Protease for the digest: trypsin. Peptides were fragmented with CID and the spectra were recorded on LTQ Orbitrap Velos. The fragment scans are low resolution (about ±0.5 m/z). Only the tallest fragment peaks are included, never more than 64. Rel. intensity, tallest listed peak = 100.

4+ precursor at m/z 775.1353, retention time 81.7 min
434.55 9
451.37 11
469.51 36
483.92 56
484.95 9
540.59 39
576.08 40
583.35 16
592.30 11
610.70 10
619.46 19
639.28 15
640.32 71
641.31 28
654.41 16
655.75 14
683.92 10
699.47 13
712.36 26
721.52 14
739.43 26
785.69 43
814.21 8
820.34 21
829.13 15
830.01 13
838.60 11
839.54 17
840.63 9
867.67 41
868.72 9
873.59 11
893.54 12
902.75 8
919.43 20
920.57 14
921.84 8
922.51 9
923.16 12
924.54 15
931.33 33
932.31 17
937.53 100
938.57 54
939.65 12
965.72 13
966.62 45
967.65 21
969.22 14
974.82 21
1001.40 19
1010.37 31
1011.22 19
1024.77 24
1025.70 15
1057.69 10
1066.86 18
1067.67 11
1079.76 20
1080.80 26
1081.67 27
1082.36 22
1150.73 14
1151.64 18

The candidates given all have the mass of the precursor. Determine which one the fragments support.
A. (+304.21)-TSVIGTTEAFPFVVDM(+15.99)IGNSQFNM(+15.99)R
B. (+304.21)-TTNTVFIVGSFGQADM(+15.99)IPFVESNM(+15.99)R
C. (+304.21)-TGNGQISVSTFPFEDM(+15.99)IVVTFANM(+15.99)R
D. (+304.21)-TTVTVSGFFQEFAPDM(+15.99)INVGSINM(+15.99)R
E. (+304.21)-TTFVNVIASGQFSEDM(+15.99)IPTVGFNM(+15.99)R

(+304.21)-TTFVNVIASGQFSEDM(+15.99)IPTVGFNM(+15.99)R, labeled E. Series b and y, matched ions: 8 for A, 5 for B, 3 for C, 4 for D and 18 for E.

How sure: near certain, 99%
Ion assignments: 469.51 -> y8(2+); 576.08 -> b8(2+); 583.35 -> y4; 640.32 -> y5; 641.31 -> y5 isotope; 654.41 -> b3; 721.52 -> y12(2+); 739.43 -> y6; 785.69 -> b12(2+); 829.13 -> b13(2+); 838.60 -> y14(2+); 839.54 -> a5; 867.67 -> b5; 868.72 -> b5 isotope; 893.54 -> b14(2+) or y15-H2O(2+); 902.75 -> y15(2+); 931.33 -> y16(2+); 937.53 -> y8; 938.57 -> y8 isotope; 966.62 -> b6; 967.65 -> b6 isotope; 1010.37 -> y18(2+); 1024.77 -> b16(2+); 1079.76 -> b7; 1150.73 -> b8